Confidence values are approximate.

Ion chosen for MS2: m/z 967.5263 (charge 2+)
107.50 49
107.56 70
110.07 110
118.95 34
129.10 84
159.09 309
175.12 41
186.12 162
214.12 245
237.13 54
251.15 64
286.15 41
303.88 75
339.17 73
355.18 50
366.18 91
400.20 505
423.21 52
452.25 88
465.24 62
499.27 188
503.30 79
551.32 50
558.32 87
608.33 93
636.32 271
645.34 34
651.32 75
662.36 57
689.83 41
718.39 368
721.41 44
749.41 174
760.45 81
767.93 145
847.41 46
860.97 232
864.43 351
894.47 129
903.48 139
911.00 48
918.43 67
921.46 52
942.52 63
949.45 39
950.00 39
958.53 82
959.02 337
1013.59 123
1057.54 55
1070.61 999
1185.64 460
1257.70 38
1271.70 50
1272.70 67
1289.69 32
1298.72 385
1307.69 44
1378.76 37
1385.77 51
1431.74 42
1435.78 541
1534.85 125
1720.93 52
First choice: NVWVHLDGPGVTRPMKK
How sure: confident, 99%
Alternatives: none
Chemical formula: C87H140N26O22S | Intensity explained: 82% | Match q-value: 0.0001 | Protein's organism: Homo sapiens
Peak labels:
imm(H)	110.07
y1-H2O	129.10
imm(W)	159.09
a2	186.12
b2	214.12
VH internal	237.13
HL internal	251.15
VW internal	286.15
HLD internal	366.18
b3	400.20
WVH internal	423.21
VHLD internal	465.24
b4	499.27
y4	503.30
a5	608.33
b5	636.32
y13²⁺	718.39
a6	721.41
b6	749.41
y6	760.45
y14²⁺	767.93
b7-NH3	847.41
y15²⁺	860.97
b7	864.43
b16²⁺	894.47
b8	921.46
p-H2O²⁺	958.53
p-NH3²⁺	959.02
y9	1013.59
y10	1070.61
y11	1185.64
y12	1298.72
b13	1431.74
y13	1435.78
y14	1534.85
y15	1720.93

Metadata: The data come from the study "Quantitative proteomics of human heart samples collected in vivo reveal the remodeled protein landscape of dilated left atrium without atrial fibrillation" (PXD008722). The sample was sourced from Homo sapiens. The sample: material: right atrium biopsy; clinical group: mitral valve regurgitation; fraction: 5. The proteins were cleaved with trypsin. Peptides were fragmented with HCD and the spectra were recorded on Q Exactive.